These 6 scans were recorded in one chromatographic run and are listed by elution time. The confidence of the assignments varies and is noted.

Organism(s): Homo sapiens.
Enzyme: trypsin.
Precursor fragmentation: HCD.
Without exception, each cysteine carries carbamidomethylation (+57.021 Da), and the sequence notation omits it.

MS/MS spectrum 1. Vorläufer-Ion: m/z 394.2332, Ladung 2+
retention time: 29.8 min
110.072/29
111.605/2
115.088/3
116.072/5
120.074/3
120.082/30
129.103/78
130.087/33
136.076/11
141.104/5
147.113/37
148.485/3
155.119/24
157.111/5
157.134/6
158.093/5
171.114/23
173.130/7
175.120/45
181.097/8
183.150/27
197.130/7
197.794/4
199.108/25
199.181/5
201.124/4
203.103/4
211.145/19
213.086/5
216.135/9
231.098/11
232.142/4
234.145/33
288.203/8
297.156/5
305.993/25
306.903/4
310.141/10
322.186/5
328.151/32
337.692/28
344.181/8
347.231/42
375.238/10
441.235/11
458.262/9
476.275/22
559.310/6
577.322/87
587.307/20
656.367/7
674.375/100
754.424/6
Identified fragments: [(129.10, "y1-H2O+"), (130.09, "y1-NH3+"), (147.11, "y1+"), (171.11, "internal-PT-CO"), (173.13, "internal-LS-CO"), (181.10, "internal-PT-H2O"), (183.15, "a2+"), (199.11, "internal-PT"), (201.12, "internal-LS"), (203.10, "internal-TE-CO"), (211.15, "b2+"), (213.09, "internal-TE-H2O"), (216.14, "y2-H2O+"), (231.10, "internal-TE"), (234.15, "y2+"), (310.14, "internal-PTE-H2O"), (328.15, "internal-PTE"), (337.69, "y6++"), (344.18, "internal-TEL"), (347.23, "y3+"), (441.24, "b4+"), (458.26, "y4-H2O+"), (476.28, "y4+"), (559.31, "y5-H2O+"), (577.32, "y5+"), (656.37, "y6-H2O+"), (674.38, "y6+")]
Peptide call: LPTELSK 99%
Observed mass: 786.452 Da
Stretches of unproven order: none

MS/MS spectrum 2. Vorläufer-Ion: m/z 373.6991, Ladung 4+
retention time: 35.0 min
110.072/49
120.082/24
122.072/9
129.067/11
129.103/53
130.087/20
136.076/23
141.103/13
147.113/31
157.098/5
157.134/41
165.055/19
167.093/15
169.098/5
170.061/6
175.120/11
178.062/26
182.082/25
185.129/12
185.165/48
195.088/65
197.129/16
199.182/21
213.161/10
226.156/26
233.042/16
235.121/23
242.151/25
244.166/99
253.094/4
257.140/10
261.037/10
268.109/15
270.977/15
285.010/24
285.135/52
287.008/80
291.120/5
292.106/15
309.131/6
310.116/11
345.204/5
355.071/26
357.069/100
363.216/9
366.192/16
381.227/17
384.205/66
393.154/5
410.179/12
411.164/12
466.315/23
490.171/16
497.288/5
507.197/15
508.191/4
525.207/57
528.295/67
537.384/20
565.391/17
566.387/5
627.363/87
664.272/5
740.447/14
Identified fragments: [(110.07, "Imm-H"), (120.08, "Imm-F"), (129.10, "y1-H2O+"), (130.09, "y1-NH3+"), (147.11, "y1+"), (167.09, "a2+"), (195.09, "b2+"), (226.16, "y2-H2O+"), (242.15, "internal-GAI"), (244.17, "y2+"), (292.11, "b3-H2O+"), (310.12, "b3+"), (363.22, "y3-H2O+"), (381.23, "y3+"), (384.21, "internal-VFH"), (393.15, "b4-H2O+"), (411.16, "b4+"), (497.29, "internal-IVFH"), (507.20, "b5-H2O+"), (525.21, "b5+"), (528.30, "y4+"), (627.36, "y5+"), (664.27, "b7-NH3+"), (740.45, "y6+")]
Peptide call: GHN(deam)TNVGAIVFHPK 55% or GHNTN(deam)VGAIVFHPK 45%
Observed mass: 1490.767 Da

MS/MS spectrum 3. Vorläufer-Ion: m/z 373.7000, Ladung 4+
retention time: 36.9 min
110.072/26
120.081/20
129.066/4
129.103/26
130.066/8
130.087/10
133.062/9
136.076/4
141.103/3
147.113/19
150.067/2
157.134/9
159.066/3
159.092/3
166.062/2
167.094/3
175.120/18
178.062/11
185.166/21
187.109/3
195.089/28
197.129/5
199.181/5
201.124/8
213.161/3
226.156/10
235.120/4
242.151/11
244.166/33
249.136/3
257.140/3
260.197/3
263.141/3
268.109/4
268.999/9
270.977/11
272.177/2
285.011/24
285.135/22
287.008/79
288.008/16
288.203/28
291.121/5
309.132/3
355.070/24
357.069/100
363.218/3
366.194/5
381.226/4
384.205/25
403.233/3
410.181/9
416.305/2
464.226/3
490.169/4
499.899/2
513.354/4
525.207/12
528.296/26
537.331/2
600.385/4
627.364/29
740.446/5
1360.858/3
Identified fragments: [(110.07, "Imm-H"), (120.08, "Imm-F"), (129.10, "y1-H2O+"), (130.09, "y1-NH3+"), (147.11, "y1+"), (167.09, "a2+"), (195.09, "b2+"), (226.16, "y2-H2O+"), (242.15, "internal-GAI"), (244.17, "y2+"), (291.12, "b3-H2O+"), (309.13, "b3+"), (363.22, "y3-H2O+"), (381.23, "y3+"), (384.21, "internal-VFH"), (410.18, "b4+"), (525.21, "b5+"), (528.30, "y4+"), (627.36, "y5+"), (740.45, "y6+")]
Peptide call: GHNTN(deam)VGAIVFHPK 99%
Observed mass: 1490.771 Da
Stretches of unproven order: G1-H2, V6-A8

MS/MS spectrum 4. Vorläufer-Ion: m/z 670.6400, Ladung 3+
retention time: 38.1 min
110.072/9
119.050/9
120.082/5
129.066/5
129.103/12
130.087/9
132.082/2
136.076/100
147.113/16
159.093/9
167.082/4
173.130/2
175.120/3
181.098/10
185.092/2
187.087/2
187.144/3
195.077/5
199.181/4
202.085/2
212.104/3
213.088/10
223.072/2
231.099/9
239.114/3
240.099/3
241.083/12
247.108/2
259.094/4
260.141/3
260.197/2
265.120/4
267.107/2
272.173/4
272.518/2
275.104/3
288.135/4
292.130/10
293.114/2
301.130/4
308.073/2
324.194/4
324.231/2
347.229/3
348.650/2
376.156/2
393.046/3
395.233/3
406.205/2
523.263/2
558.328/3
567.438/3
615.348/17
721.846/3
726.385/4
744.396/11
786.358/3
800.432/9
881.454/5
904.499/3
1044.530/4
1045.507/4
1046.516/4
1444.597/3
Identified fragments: [(110.07, "Imm-H"), (129.10, "y1-H2O+"), (130.09, "y1-NH3+"), (136.08, "Imm-Y"), (147.11, "y1+"), (159.09, "Imm-W"), (202.09, "internal-NS"), (212.10, "internal-PN"), (231.10, "a2+"), (241.08, "b2-H2O+"), (259.09, "b2+"), (260.14, "internal-TW-CO"), (260.20, "y2+"), (265.12, "internal-EY-CO"), (275.10, "internal-EY-H2O"), (288.14, "internal-TW"), (292.13, "internal-YQ"), (293.11, "internal-EY"), (301.13, "internal-YH"), (347.23, "y3+"), (558.33, "y5+"), (615.35, "y6+"), (721.85, "y12-NH3++"), (726.39, "y7-H2O+"), (744.40, "y7+"), (881.45, "y8+"), (1044.53, "y9+")]
Peptide call: EEYQQTWYHEGPNSLK as its M+1 isotope 85%
Observed mass: 2008.898 Da (M+1 peak)
Stretches of unproven order: Y3-W7, P12-N13

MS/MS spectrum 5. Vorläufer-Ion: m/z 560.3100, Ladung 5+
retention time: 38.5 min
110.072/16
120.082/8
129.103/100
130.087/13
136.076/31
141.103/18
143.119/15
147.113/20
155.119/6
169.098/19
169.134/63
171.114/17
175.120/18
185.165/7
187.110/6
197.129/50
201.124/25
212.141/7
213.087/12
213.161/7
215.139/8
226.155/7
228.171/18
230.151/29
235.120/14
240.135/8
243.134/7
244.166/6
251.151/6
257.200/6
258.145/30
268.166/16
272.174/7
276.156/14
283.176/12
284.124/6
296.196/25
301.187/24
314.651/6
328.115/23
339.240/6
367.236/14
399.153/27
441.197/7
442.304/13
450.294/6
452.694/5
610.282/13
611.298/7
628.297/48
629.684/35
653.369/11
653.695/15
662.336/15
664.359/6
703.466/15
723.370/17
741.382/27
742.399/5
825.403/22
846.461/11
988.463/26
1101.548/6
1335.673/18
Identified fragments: [(110.07, "Imm-H"), (129.10, "y1-H2O+"), (130.09, "y1-NH3+"), (136.08, "Imm-Y"), (141.10, "internal-AP-CO"), (143.12, "internal-VA-CO"), (147.11, "y1+"), (169.10, "internal-AP"), (169.13, "internal-PV-CO"), (171.11, "internal-VA"), (185.17, "internal-LV-CO"), (197.13, "internal-PV"), (201.12, "internal-SL"), (212.14, "b2-H2O+"), (213.09, "internal-PD"), (213.16, "internal-LV"), (215.14, "internal-LE-CO"), (226.16, "internal-KP"), (228.17, "internal-VK"), (230.15, "b2+"), (235.12, "internal-PH"), (243.13, "internal-LE"), (251.15, "internal-HI"), (257.20, "internal-KK"), (258.15, "y2-H2O+"), (268.17, "internal-VAP"), (276.16, "y2+"), (283.18, "b3-H2O+"), (284.12, "internal-APD"), (296.20, "internal-PVV"), (301.19, "b3+"), (314.65, "b6++"), (328.12, "internal-PDD"), (367.24, "internal-VAPV"), (399.15, "internal-APDD"), (441.20, "internal-PDDL"), (610.28, "b6-H2O+"), (611.30, "y10-NH3++"), (628.30, "b6+"), (629.68, "y16+++"), (653.37, "y17+++"), (662.34, "y6+"), (723.37, "b7-H2O+"), (741.38, "b7+"), (825.40, "y7+"), (988.46, "y8+"), (1101.55, "y9+"), (1335.67, "y11+")]
Peptide call: TKAPDDLVAPVVKKPHIYYGSLEEK 99%
Observed mass: 2796.514 Da
Stretches of unproven order: T1-K2, P4-D6, P10-K14, P15-H16, G20-E23

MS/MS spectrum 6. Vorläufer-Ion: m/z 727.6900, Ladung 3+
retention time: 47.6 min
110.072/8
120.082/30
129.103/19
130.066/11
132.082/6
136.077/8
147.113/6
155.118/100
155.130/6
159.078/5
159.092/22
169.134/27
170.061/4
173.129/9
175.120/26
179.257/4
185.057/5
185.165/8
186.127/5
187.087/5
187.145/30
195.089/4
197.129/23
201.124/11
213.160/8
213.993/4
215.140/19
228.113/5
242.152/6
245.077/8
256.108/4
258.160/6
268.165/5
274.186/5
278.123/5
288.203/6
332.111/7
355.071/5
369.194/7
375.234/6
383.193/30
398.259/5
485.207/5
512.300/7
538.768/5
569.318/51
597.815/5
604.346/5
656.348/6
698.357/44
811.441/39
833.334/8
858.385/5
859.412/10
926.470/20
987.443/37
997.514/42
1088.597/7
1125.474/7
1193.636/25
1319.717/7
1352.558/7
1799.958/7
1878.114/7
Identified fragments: [(110.07, "Imm-H"), (159.09, "Imm-W"), (175.12, "y1+"), (268.17, "internal-PVA"), (274.19, "y2+"), (332.11, "internal-SDE"), (375.23, "y3+"), (383.19, "internal-PVAD"), (512.30, "y4+"), (569.32, "y5+"), (698.36, "y6+"), (811.44, "y7+"), (926.47, "y8+"), (997.51, "y9+"), (1193.64, "y11+")]
Peptide call: (ac)-LWSLDSDEPVADIEGHTVR 99%
Observed mass: 2180.048 Da
Stretches of unproven order: L1-E8, P9-V10